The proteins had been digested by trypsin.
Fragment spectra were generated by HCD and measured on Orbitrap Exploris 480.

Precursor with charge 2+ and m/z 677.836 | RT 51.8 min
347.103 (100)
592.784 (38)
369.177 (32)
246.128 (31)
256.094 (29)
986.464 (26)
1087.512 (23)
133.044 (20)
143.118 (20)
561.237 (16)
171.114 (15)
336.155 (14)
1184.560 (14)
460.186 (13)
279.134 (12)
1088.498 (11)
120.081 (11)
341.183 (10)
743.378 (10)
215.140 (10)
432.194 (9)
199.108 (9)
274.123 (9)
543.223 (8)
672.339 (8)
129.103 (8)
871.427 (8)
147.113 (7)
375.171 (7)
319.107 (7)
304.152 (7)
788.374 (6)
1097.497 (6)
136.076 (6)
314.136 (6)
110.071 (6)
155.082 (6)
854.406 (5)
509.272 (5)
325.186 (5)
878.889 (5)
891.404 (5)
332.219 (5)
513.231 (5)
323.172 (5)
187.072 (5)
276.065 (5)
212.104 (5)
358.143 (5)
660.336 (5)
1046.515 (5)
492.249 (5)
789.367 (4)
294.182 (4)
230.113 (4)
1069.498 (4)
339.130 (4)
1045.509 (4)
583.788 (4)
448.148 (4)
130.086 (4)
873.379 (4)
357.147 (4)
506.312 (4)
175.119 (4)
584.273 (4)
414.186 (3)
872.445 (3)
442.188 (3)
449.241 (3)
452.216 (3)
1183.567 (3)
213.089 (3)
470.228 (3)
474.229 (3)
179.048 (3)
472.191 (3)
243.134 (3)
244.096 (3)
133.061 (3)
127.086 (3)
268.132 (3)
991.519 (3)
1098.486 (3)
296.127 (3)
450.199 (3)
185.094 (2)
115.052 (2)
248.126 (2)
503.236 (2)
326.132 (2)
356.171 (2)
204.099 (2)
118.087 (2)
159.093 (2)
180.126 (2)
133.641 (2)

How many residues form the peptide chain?
12 residues long.

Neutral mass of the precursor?
With 1.00728 as the proton mass, (m/z − 1.00728) × 2 = 1353.657 Da.

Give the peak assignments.
120.081 = immonium F, 129.103 = y1-H2O, 130.086 = y1-NH3, 136.076 = immonium Y, 143.118 = a2, 147.113 = y1, 171.114 = b2, 294.182 = y2, 296.127 = int PTD-H2O, 314.136 = int PTD, 450.199 = int AYNT, 492.249 = y4-NH3, 509.272 = y4, 513.231 = int PTDQA, 583.788 = y10-H2O 2+, 584.273 = y10-NH3 2+, 592.784 = y10 2+, 672.339 = y5, 743.378 = y6, 854.406 = y7-NH3, 871.427 = y7, 986.464 = y8, 1069.498 = y9-H2O, 1087.512 = y9, 1184.560 = y10

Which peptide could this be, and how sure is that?
1) AVPTDQAYNTFK, near certain

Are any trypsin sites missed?
Zero missed sites.

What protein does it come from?
Pregnancy zone protein isoform X5 (a2m3a, A0A8M6YXV1), residues 670 to 681 (other genes whose proteins hold it: 4).

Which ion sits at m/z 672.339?
Ion y5 is the peak at m/z 672.339: the last 5 residues (YNTFK), charge 1+.

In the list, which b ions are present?
b2.